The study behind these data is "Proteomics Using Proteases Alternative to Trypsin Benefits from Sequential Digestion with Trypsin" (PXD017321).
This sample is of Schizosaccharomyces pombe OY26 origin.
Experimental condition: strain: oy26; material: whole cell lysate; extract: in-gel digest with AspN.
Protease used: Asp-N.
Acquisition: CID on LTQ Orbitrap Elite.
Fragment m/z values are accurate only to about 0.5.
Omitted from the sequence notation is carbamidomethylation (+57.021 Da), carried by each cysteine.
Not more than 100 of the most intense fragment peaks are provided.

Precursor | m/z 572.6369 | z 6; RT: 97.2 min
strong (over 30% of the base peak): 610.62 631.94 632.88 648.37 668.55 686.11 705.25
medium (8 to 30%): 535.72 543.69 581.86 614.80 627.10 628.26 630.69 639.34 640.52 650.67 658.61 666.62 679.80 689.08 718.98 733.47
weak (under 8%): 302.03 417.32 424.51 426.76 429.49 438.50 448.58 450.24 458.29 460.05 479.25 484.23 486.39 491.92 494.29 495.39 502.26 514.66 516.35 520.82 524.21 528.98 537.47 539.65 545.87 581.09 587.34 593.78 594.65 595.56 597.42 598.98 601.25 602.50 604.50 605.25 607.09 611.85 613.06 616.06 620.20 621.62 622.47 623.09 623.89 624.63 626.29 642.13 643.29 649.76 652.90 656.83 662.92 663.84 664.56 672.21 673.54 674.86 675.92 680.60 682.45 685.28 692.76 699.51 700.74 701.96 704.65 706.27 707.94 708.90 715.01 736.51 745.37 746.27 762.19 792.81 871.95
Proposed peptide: DGELSIFARQCVLLSPCLRMLPKEHYGLK, probable
Modifications: only the fixed ones
Molecular formula: C152H248N42O42S3
Explained intensity: 28%
Backbone bonds with an ion: 6 of 28
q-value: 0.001
Protein match: Lysine--tRNA ligase, cytoplasmic (krs1, Q9UUE6)
Protein positions: 197-225
Precursor neutral mass: 3429.778 Da
Ion assignments: 610.62 is y15^3, 648.37 is y16^3, 686.11 is y17^3, 718.98 is y18^3, 302.03 is b3, 502.26 is b5, 639.34 is b11^2, 689.08 is b12^2